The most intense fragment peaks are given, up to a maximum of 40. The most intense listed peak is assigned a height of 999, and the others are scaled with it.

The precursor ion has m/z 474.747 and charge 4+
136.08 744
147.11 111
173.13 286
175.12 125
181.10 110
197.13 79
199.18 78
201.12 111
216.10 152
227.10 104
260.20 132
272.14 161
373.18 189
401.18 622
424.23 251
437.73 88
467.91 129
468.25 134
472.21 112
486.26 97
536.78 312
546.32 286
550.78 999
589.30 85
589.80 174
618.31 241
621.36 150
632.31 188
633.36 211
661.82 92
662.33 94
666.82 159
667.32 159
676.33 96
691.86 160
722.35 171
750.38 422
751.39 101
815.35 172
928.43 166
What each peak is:
* 136.08 = imm. Y
* 147.11 = y1
* 216.10 = SQ internal
* 227.10 = PE internal
* 260.20 = y2
* 272.14 = b2
* 373.18 = a3
* 401.18 = b3
* 437.73 = b7^2
* 486.26 = b8^2
* 546.32 = y5
* 550.78 = b9^2
* 632.31 = b10^2
* 633.36 = y6
* 666.82 = b11-H2O^2
* 667.32 = b11-H2O^2 iso1
* 691.86 = y12^2
Rank 1: RDELGFRPEYSASQLK (confidence 99%)
Mods: none | Calculated monoisotopic mass: 1894.9537 Da | Matched intensity: 55% | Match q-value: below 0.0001 | From protein: Poly [ADP-ribose] polymerase 1 (Parp1, P11103) | Position in protein: 167-182

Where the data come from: The sample was obtained from Mus musculus. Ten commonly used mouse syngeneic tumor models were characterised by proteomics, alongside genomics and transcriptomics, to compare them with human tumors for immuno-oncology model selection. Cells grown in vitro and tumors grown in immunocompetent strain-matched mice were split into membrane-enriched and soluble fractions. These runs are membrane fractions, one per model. Experimental condition: strain: LLCsr; tumor type: lung cancer; extract: membrane-enriched fraction. Cleavage enzyme: trypsin. Instrument: Q Exactive (fragmentation by HCD).